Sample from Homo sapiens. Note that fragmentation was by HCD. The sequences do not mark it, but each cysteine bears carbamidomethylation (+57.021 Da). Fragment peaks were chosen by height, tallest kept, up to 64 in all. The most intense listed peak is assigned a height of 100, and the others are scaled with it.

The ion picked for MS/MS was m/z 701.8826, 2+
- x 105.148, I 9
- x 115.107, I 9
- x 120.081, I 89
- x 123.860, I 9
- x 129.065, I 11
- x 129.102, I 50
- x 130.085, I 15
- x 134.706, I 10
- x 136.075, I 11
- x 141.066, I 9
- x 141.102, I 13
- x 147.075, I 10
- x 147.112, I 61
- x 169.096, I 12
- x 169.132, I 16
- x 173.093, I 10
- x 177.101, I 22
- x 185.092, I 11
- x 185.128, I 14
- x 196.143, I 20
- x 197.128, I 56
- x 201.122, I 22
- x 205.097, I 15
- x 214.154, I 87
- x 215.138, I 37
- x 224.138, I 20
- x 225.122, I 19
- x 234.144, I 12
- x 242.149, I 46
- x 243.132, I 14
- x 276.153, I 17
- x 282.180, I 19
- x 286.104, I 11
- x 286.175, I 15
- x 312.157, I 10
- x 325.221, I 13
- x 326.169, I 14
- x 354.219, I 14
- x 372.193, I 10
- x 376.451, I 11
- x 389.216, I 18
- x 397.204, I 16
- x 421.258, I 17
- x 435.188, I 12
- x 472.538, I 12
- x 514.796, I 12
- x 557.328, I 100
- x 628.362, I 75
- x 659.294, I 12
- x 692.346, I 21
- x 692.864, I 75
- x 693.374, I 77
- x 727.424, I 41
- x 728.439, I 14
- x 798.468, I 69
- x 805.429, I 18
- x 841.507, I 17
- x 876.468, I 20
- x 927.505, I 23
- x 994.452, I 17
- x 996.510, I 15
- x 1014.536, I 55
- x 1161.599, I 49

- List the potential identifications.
  1) QLFSEAVAPAIEK (99%)

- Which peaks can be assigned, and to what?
  y1 (147.112), y2 (276.153), y5 (557.328), y6 (628.362), y7 (727.424), y8 (798.468), y9 (927.505), y11 (1161.599), b2 (242.149), b3 (389.216), b10 (1014.536), y1-H2O (129.102), y1-NH3 (130.085), b2-H2O (224.138), b2-NH3 (225.122), b3-NH3 (372.193), b6-NH3 (659.294), b10-H2O (996.510), a2 (214.154), parent-H2O^2 (692.864), parent-NH3^2 (693.374), internal AP-CO (141.102), internal AP (169.096), internal AI (185.128), internal IE-CO (215.138), internal IE (243.132), internal PAI (282.180), internal FSEA (435.188), Imm-F (120.081)

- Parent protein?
  Large ribosomal subunit protein mL41 (MRPL41, Q8IXM3), residues 90 to 102.

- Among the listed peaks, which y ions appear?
  y1, y2, y5, y6, y7, y8, y9 and y11.

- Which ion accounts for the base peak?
  What appears at m/z 557.328 is y5, namely the last 5 residues (PAIEK), charge 1+.

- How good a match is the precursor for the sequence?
  We calculate m/z 701.8825, so the error is +0.2 ppm.